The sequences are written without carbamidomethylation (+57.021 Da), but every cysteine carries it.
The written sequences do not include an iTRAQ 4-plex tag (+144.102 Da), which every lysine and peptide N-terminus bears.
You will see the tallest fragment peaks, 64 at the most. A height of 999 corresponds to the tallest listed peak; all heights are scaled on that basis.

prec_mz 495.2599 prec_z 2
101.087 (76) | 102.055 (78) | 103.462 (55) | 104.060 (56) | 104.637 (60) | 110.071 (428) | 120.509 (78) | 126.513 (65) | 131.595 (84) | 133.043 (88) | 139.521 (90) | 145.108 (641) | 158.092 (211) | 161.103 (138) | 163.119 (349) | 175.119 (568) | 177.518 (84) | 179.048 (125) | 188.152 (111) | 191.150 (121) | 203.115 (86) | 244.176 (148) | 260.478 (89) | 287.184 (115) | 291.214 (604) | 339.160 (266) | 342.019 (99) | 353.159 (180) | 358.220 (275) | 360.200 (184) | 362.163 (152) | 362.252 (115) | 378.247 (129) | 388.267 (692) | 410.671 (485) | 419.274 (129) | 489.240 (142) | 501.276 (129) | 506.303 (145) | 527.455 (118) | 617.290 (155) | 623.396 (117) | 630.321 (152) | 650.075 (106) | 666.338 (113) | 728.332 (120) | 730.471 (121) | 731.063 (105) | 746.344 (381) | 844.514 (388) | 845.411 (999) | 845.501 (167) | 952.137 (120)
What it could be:
#1 VQEENAR, 0.75
#2 another sequence or form, 0.25
Measured neutral mass: 988.505 Da
Ions assigned: 102.055 Imm-E, 145.108 whole tag, 158.092 y1-NH3, 175.119 y1, 244.176 b1, 360.200 y3, 489.240 y4, 501.276 b3, 630.321 b4, 728.332 y6-H2O, 746.344 y6

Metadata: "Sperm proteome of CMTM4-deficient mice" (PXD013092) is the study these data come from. The material is from Mus musculus. Sample conditions: material: sperm; itraq mix: Cmtm4 knockout and wild type. Protein cleavage by trypsin. Run on Q Exactive.